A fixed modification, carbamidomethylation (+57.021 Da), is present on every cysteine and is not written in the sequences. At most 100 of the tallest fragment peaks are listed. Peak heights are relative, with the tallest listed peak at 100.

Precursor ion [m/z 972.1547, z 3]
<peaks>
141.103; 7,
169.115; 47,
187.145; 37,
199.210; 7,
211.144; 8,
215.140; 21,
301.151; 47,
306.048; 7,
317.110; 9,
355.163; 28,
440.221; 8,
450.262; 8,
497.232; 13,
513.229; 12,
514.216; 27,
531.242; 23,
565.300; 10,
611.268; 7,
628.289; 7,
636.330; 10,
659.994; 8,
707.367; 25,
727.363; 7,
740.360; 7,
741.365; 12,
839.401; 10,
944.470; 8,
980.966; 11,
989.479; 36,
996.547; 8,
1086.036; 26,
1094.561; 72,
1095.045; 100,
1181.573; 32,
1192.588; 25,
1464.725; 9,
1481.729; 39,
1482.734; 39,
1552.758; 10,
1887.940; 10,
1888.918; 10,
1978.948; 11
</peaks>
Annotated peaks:
* 301.151 = y3 +PAN
* 740.360 = y8
* 996.547 = y10 +KK
* 1481.729 = y15
* 741.365 = y15++
* 1552.758 = y16 +A
* 989.479 = y21++
* 1094.561 = y23++ +PL
* 215.140 = b2 +TL
* 531.242 = b5 +SDN
* 628.289 = b6 +P
* 727.363 = b7 +V
* 355.163 = y4-NH3
* 1181.573 = y12-NH3
* 980.966 = y21-NH3++
* 1086.036 = y23-NH3++
* 513.229 = b5-H2O
* 514.216 = b5-NH3
* 611.268 = b6-NH3
* 187.145 = a2
* 211.144 = PL internal
* 317.110 = SDN internal
* 565.300 = PLPAAD internal
* 1482.734 = y15 13C
Hits: {"TLSDNPVPLPAADAAPADSDKKPAEAAPAN": "90%"}
Mods: none
Formula: C125H200N34O46
Calculated monoisotopic mass: 2913.4356 Da
Precursor error: +2.3 ppm
Bond coverage: 10 of 29
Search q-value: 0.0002
From protein: Cytochrome c, membrane-bound (BruAb1_0039, Q57FX5)
Protein positions: 173-202
Taxon: Brucella abortus
Precursor neutral mass: 2913.442 Da

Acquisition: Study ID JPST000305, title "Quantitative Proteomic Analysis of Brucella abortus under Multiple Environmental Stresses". Organism(s): Brucella abortus. Experimental condition: strain: 104-M; material: cells. Digested with trypsin. Spectrometer: Q Exactive.